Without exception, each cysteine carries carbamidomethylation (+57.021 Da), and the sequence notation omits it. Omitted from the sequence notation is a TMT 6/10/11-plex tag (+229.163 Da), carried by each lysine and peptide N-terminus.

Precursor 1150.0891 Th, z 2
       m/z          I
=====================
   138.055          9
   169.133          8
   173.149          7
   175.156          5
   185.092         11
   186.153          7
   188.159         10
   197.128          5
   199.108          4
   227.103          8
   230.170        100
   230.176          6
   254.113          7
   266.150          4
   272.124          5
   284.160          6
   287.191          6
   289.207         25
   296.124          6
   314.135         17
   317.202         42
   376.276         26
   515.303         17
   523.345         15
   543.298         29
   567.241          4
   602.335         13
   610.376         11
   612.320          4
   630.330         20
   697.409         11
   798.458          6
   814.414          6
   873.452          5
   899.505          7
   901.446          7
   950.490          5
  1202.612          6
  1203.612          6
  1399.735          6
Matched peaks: 376.276: y(1); 523.345: y(2); 610.376: y(3); 697.409: y(4); 798.458: y(5); 899.505: y(6); 1202.612: y(9); 317.202: b(1); 543.298: b(3); 630.330: b(4); 814.414: b(6); 901.446: b(7); 612.320: b(4)-H2O; 289.207: a(1); 515.303: a(3); 602.335: a(4); 873.452: a(7); 169.133: PV-CO internal; 185.092: SP internal; 197.128: PV internal; 199.108: PE-CO internal; 227.103: PE internal; 254.113: SPS-H2O internal; 266.150: SPV-H2O internal; 272.124: SPS internal; 284.160: SPV internal; 296.124: PES-H2O internal; 314.135: PES internal; 230.170: whole tag; 1203.612: y(9) 13C
Peptide candidates:
1) SPESPSSPVSSETTSSFK: 99%
Molecular formula: C93[13C]8H161N21[15N]2O37
Explained intensity: 87%
Backbone bonds with an ion: 12 of 17
Neutral mass: 2298.164 Da
Order taken from the database: P2-E3, P5-S6, P8-V9, S10-E12

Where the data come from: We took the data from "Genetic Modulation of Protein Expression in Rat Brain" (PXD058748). Sample species: Rattus norvegicus. Conditions of this sample: material: whole brain. Protease for the digest: trypsin. Run on Orbitrap Fusion, fragmented with HCD.